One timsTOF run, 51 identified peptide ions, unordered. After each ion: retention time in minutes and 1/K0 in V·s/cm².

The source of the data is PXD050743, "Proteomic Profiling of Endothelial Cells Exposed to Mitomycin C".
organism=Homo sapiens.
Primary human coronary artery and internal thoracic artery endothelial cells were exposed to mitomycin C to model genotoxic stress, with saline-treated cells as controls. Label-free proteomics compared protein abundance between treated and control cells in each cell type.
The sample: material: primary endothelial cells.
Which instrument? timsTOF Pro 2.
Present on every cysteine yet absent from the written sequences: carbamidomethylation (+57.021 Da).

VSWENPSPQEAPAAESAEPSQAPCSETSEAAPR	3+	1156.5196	27.3	1.128
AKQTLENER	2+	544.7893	5.8	0.867
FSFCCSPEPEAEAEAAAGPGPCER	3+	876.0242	34.3	1.055
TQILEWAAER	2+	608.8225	35.7	0.883
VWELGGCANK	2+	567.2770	22.0	0.876
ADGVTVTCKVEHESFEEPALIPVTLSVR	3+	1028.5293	51.3	1.122
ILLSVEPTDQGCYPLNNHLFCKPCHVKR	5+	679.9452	37.6	0.913
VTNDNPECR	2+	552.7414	6.0	0.833
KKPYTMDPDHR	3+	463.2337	6.6	0.776
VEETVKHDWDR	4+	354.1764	9.4	0.703
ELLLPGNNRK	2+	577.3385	18.1	0.890
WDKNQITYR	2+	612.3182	13.7	0.933
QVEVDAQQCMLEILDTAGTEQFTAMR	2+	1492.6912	60.9	1.414
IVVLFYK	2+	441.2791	40.4	0.762
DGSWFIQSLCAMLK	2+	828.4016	63.2	1.050
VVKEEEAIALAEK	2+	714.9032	20.2	0.992
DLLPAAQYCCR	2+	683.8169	27.4	0.944
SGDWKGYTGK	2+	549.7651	9.6	0.868
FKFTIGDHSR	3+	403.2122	19.4	0.744
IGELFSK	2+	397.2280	22.7	0.738
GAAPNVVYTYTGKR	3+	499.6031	19.0	0.805
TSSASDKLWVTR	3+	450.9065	18.5	0.761
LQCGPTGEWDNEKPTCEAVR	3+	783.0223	20.6	0.898
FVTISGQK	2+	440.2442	15.0	0.782
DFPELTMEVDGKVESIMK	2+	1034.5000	55.0	1.238
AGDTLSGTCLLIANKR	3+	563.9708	29.8	0.854
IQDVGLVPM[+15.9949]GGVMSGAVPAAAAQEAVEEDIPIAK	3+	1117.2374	58.3	1.241
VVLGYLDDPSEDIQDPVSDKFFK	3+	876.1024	53.4	0.975
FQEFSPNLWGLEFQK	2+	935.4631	57.4	1.087
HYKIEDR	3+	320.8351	6.3	0.675
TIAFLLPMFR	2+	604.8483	61.9	0.896
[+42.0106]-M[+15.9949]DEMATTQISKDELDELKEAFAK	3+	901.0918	53.4	1.108
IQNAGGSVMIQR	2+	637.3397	15.8	0.918
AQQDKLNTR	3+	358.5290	5.8	0.685
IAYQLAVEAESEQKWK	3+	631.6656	32.9	0.915
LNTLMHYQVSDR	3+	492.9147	21.6	0.796
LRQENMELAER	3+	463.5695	12.9	0.750
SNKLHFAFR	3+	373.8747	18.8	0.737
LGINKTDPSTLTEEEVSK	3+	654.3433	23.9	0.860
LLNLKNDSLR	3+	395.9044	22.3	0.734
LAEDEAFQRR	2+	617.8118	11.7	0.941
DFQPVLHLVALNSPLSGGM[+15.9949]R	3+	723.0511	56.6	0.871
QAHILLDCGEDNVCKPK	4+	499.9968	18.2	0.844
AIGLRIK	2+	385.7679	15.6	0.750
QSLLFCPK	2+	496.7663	29.0	0.823
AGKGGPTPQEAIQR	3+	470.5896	9.8	0.721
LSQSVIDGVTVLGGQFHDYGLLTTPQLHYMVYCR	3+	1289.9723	59.7	1.266
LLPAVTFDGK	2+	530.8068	35.8	0.840
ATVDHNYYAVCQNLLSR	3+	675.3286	31.5	0.853
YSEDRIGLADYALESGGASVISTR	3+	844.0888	44.3	0.971
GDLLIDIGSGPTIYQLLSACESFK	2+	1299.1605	62.6	1.327